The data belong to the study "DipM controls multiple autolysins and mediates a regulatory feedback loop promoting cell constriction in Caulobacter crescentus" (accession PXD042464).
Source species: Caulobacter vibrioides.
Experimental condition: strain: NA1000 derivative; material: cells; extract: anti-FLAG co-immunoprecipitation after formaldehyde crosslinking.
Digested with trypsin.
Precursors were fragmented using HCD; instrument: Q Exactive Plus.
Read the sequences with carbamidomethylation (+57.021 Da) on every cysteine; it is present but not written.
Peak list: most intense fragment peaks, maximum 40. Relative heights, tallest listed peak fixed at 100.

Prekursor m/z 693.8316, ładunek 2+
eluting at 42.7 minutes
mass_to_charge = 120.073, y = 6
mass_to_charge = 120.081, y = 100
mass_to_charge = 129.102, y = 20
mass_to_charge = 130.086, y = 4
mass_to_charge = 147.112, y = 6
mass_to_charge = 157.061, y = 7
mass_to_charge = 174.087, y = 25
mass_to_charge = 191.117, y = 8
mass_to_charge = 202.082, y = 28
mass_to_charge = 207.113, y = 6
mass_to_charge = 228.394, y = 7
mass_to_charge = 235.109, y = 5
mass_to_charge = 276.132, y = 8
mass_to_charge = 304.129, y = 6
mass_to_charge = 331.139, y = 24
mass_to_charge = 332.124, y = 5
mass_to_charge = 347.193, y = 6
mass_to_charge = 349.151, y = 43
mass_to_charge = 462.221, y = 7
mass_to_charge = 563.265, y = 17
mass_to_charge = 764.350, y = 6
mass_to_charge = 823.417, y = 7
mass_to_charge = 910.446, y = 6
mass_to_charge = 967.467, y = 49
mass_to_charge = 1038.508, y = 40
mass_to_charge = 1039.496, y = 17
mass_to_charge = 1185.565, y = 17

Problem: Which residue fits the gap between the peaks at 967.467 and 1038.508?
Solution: Difference 71.041, in line with alanine (A) (residue mass 71.037).

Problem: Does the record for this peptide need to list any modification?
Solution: None to report.

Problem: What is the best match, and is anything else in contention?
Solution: NSFAGSFLTDAEK (0.99)

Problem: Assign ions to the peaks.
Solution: y1 147.112 | y3 347.193 | y4 462.221 | y5 563.265 | y7 823.417 | y8 910.446 | y9 967.467 | y10 1038.508 | y11 1185.565 | b2 202.082 | b3 349.151 | y1-H2O 129.102 | y1-NH3 130.086 | b3-H2O 331.139 | b3-NH3 332.124 | a2 174.087 | internal SF-CO 207.113 | internal SF 235.109 | internal FAG 276.132 | F immonium 120.081